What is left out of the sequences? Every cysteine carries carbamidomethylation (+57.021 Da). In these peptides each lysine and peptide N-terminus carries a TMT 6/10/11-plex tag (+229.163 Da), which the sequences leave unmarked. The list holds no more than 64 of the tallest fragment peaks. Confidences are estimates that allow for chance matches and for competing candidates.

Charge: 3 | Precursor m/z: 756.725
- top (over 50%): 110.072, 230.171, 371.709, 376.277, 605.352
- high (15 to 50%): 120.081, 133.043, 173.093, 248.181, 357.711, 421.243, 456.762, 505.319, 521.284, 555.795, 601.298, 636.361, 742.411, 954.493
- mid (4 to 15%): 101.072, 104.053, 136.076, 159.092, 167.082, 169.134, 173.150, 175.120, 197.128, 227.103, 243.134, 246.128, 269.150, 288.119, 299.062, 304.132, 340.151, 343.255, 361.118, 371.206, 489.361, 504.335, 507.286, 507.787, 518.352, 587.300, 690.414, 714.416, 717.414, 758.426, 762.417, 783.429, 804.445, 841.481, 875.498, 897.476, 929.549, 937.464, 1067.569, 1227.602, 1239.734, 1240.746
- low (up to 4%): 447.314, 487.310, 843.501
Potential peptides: {"LFDHVAECLGNFMEK": "near certain"}
Formula: C96[13C]8H160N22[15N]2O28S2; Explained intensity: 71%; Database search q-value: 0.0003; Protein: hexokinase (LOC100693640, A0A669EX35); Neutral mass: 2267.153 Da; Stretches of unproven order: F2-D3
Fragment matches:
ion	m/z
imm. M	104.053
imm. H	110.072
imm. F	120.081
imm. C(cam)	133.043
whole tag	230.171
b1	343.255
internal AEC	361.118
b4 2+	371.709
y1	376.277
b5 2+	421.243
b6 2+	456.762
y2-H2O	487.310
y2	505.319
b7 2+	521.284
b8 2+	601.298
b3	605.352
y3	636.361
a4	714.416
b4	742.411
y4	783.429
b5	841.481
y5	897.476
y6-NH3	937.464
y6	954.493
y7	1067.569
y8	1227.602

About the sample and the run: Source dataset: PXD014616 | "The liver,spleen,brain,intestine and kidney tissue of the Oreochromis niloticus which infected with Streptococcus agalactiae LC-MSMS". Sample source (organism): Oreochromis niloticus niloticus. Sample details: fraction: 5. Enzyme: trypsin. The fragmentation method was HCD, and the measurements were made on Q Exactive.